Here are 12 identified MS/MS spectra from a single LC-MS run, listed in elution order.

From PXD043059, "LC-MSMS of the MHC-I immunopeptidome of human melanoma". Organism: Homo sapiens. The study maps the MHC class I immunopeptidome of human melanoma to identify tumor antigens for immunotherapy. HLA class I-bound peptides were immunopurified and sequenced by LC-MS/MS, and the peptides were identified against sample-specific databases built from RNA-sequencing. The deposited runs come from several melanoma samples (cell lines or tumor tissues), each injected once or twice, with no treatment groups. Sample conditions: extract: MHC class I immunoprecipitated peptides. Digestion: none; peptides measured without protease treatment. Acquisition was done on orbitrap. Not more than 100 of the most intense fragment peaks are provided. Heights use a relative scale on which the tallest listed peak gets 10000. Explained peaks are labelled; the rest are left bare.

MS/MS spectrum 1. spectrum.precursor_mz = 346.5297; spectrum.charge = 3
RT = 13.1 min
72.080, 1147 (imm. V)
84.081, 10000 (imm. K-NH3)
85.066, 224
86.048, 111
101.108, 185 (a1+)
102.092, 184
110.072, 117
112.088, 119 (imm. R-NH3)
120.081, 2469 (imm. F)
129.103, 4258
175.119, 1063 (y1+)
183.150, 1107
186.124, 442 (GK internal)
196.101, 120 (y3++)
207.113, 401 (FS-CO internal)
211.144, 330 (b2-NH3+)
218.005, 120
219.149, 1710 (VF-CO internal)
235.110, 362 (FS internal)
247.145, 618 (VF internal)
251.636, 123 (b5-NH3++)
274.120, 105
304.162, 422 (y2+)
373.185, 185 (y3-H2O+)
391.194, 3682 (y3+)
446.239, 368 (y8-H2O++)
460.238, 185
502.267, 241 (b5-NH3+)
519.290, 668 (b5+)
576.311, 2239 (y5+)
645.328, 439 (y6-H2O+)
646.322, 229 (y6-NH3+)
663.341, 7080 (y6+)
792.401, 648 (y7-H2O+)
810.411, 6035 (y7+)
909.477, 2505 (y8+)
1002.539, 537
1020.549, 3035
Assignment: KVFSGKSER (prob. 99%)
Error: +0.7 ppm; Bonds covered: 8 of 8

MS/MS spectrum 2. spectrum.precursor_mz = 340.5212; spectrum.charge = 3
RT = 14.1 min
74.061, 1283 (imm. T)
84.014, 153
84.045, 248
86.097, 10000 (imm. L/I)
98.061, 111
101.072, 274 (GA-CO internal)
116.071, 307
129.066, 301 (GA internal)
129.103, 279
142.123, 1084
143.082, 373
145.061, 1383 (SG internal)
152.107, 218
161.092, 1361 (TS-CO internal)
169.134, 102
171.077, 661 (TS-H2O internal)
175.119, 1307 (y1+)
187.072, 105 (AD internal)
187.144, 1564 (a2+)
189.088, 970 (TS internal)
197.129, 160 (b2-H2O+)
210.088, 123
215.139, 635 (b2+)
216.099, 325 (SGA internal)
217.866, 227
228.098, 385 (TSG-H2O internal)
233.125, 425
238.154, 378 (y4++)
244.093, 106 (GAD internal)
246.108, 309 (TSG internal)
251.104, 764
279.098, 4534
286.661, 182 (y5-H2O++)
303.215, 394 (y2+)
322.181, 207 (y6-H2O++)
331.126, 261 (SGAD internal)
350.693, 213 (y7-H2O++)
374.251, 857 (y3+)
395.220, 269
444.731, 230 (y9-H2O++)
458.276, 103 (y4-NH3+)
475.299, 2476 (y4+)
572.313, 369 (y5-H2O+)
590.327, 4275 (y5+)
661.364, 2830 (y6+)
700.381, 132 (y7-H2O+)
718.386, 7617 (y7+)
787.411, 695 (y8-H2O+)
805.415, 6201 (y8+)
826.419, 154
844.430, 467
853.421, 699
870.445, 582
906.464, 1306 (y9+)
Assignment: ITSGADTAKR (prob. 99%)
Error: +1.0 ppm; Bonds covered: 9 of 9

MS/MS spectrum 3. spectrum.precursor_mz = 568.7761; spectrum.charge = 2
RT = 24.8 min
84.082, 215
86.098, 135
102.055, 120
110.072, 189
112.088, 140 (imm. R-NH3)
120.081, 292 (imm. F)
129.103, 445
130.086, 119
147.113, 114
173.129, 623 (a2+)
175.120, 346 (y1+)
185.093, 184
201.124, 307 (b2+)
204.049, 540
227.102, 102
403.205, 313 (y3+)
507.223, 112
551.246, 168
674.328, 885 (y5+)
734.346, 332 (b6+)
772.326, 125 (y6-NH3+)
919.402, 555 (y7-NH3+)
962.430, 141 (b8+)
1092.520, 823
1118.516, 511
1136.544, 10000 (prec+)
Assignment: TVFDRDNNR (prob. 99%)
Error: +0.5 ppm; Bonds covered: 4 of 8

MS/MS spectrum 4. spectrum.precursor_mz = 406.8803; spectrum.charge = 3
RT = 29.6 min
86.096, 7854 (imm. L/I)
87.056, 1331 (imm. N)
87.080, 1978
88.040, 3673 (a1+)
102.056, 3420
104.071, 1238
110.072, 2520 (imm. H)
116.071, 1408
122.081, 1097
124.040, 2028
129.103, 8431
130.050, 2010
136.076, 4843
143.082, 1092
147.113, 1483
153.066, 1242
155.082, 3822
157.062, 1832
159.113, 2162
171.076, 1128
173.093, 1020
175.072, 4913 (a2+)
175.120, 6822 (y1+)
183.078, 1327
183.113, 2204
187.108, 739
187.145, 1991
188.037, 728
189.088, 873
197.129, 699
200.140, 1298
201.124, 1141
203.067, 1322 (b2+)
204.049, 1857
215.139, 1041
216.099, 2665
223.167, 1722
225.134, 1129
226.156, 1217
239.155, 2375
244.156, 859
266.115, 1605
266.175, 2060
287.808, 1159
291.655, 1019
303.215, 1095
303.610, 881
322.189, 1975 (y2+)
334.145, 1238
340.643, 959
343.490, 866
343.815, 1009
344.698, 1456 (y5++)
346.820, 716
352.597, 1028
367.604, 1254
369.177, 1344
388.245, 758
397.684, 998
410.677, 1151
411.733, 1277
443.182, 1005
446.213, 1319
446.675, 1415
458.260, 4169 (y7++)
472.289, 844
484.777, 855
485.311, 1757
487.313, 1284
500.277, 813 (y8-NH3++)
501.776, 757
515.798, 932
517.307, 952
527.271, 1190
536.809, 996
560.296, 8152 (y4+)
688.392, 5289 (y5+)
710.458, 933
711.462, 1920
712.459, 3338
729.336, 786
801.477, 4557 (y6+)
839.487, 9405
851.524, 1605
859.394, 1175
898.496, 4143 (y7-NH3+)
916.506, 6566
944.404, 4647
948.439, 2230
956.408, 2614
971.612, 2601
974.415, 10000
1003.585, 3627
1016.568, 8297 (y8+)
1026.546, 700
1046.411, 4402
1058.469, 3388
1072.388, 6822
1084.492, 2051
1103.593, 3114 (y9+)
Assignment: DSTNLKTHFR (prob. 99%)
Error: +3.1 ppm; Bonds covered: 8 of 9

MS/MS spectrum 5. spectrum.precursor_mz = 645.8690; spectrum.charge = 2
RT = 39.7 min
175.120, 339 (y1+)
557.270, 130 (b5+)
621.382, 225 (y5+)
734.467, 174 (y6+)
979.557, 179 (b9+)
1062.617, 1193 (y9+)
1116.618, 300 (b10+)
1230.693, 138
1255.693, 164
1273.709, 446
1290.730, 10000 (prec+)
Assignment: VEGRDIPIVHR (prob. 99%)
Error: +2.3 ppm; Bonds covered: 5 of 10

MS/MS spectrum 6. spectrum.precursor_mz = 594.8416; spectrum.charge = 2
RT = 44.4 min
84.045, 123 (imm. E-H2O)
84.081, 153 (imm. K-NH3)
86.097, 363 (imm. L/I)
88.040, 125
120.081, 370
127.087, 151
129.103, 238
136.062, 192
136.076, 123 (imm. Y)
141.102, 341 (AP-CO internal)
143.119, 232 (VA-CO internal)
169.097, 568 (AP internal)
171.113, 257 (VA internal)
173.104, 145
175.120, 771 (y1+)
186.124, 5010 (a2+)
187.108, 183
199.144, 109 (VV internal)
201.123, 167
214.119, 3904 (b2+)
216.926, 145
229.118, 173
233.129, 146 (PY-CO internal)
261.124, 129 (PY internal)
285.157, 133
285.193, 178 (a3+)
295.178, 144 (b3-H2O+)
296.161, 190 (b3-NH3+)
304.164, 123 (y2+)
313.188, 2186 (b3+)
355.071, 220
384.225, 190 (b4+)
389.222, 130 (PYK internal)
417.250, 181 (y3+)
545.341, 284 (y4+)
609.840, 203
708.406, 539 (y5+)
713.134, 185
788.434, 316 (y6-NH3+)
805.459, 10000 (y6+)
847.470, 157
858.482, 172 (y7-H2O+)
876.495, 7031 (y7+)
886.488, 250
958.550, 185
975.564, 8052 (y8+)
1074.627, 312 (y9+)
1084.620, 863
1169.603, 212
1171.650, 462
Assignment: NVVAPYKIER (prob. 99%)
Error: +2.0 ppm; Bonds covered: 9 of 9

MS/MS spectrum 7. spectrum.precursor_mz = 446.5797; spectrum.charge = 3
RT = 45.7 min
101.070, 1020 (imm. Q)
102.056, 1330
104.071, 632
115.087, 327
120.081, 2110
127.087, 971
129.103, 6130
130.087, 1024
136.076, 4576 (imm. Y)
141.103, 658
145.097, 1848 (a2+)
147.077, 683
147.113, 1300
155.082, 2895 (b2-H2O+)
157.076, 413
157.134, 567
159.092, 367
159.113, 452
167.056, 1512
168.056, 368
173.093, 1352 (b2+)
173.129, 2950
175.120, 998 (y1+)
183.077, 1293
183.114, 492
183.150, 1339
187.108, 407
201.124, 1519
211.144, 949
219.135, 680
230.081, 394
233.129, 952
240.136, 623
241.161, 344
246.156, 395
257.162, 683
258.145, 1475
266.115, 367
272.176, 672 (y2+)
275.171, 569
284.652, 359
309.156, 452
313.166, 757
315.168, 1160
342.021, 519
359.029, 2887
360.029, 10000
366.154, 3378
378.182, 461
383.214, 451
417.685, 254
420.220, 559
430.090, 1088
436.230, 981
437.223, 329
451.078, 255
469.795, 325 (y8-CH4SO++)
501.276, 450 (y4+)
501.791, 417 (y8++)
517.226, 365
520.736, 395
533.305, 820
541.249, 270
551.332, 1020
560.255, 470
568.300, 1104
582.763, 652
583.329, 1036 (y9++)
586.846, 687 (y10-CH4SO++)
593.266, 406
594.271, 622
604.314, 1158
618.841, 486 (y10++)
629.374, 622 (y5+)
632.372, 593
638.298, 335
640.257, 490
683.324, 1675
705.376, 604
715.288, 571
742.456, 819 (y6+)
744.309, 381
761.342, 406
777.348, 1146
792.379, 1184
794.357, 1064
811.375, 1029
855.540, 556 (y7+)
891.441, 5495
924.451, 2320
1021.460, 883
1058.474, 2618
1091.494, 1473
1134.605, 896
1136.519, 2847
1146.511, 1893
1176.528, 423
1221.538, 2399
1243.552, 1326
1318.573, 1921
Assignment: TAYM[Oxidation]ILKQTPR (prob. 90%)
Error: -0.0 ppm; Bonds covered: 9 of 10

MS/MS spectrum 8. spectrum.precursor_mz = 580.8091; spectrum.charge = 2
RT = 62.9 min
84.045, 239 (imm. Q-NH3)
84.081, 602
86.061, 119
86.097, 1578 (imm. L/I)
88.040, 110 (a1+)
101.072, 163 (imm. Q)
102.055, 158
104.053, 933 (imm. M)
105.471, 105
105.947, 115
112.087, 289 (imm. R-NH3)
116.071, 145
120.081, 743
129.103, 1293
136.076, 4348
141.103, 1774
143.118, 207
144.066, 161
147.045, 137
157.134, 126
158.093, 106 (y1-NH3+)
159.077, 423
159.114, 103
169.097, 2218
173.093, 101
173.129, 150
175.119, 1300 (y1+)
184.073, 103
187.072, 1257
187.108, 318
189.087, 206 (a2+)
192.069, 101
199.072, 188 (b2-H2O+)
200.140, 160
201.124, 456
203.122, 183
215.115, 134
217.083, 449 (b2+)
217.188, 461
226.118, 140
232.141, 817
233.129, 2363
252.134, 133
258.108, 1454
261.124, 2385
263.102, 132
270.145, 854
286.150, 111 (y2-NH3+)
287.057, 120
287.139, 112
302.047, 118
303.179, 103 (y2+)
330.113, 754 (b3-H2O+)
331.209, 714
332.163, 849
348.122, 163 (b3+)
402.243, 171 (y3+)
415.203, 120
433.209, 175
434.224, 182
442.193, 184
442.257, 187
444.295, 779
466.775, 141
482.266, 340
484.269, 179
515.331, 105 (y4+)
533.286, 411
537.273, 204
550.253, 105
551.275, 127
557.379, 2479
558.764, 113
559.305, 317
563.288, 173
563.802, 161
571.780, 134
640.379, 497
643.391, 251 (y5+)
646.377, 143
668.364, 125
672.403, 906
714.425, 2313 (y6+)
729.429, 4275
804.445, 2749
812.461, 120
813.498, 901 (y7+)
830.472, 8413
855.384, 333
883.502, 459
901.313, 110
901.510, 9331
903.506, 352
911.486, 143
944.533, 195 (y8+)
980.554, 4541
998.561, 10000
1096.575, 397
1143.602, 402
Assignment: DTMVAQLVQR (prob. 90%)
Error: +1.5 ppm; Bonds covered: 8 of 9
Probable co-eluting peptide: YPATGDLLVGR, charge 2, m/z 581.32; its peaks: 232.141 -> y2+; 261.124 -> b2+; 331.209 -> y3+; 332.163 -> b3+; 433.209 -> b4+; 444.295 -> y4+; 557.379 -> y5+; 672.403 -> y6+; 729.429 -> y7+; 830.472 -> y8+; 901.510 -> y9+; 998.561 -> y10+

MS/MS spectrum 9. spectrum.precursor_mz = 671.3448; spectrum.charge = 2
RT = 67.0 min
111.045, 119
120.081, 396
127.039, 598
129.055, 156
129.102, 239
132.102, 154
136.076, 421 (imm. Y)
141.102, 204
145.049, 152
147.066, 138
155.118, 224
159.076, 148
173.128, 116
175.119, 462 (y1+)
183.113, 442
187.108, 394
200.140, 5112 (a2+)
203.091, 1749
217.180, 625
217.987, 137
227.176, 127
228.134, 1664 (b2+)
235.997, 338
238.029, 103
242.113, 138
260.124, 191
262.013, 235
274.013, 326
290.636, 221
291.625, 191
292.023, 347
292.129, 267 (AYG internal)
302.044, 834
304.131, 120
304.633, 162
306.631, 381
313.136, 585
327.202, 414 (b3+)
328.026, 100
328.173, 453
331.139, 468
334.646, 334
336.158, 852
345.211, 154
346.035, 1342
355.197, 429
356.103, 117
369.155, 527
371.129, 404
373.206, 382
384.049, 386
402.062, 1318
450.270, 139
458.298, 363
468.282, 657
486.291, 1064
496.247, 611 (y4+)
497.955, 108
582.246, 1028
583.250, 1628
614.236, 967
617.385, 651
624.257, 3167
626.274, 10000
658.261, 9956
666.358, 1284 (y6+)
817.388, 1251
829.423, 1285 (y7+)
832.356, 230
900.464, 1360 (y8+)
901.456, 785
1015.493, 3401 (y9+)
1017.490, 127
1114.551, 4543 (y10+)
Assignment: NIVDAYGIGTYR (prob. 99%)
Error: +1.9 ppm; Bonds covered: 7 of 11

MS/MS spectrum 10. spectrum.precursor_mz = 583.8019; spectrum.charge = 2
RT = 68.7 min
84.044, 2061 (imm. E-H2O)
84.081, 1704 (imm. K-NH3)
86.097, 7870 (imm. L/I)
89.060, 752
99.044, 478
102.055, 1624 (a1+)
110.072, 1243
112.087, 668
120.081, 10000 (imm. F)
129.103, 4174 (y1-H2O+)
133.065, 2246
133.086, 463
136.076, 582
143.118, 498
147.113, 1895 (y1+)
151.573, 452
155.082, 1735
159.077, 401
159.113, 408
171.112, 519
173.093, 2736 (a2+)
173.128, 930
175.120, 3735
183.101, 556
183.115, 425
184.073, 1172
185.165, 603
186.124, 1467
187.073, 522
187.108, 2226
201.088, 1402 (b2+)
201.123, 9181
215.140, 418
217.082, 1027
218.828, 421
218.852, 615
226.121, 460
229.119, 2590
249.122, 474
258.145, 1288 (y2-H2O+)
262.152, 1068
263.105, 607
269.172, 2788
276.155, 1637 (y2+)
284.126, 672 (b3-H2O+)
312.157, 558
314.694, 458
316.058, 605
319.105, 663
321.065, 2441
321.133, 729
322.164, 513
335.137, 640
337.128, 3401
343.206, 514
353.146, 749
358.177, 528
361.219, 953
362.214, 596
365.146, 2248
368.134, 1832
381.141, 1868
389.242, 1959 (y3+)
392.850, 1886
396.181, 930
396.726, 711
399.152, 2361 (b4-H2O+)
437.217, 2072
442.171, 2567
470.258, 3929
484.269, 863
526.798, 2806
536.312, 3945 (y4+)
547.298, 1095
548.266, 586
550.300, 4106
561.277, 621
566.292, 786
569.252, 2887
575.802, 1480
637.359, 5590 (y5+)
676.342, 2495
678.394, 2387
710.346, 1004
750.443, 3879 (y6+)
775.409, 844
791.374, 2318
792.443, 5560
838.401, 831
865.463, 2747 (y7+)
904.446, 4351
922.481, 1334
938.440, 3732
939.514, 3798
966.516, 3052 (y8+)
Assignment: EATDLTFLEK (prob. 99%)
Error: +2.2 ppm; Bonds covered: 8 of 9

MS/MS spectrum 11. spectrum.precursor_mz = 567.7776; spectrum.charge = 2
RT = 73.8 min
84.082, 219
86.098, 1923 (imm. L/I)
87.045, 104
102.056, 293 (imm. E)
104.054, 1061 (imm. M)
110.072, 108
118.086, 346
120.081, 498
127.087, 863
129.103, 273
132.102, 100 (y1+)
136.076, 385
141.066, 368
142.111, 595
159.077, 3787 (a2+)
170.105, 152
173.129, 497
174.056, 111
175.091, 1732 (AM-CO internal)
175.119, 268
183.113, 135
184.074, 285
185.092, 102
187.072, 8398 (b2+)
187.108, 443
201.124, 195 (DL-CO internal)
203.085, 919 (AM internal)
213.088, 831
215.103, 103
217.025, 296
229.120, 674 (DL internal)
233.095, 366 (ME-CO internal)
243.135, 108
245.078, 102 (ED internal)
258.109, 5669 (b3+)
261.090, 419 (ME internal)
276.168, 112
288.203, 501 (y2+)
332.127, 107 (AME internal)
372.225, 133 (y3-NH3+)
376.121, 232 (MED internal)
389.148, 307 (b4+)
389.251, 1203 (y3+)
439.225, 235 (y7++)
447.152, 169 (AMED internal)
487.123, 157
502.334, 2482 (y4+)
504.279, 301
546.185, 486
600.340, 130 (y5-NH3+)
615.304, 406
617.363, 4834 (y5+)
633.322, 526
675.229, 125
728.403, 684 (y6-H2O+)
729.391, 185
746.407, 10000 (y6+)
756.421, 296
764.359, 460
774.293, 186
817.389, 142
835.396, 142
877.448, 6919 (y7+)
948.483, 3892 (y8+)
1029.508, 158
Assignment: DAAMEDLTRL (prob. 99%)
Error: +1.7 ppm; Bonds covered: 8 of 9

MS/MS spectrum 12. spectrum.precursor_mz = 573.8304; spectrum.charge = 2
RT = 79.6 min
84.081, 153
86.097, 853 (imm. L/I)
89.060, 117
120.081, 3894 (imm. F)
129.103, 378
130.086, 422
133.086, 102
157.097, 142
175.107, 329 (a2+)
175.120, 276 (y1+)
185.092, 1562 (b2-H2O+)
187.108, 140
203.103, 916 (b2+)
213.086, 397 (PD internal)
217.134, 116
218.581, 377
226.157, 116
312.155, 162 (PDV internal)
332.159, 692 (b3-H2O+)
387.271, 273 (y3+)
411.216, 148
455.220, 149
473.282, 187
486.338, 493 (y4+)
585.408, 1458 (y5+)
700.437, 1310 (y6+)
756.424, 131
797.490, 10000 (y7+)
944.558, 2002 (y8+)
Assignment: TTFPDVVLVR (prob. 99%)
Error: +1.6 ppm; Bonds covered: 7 of 9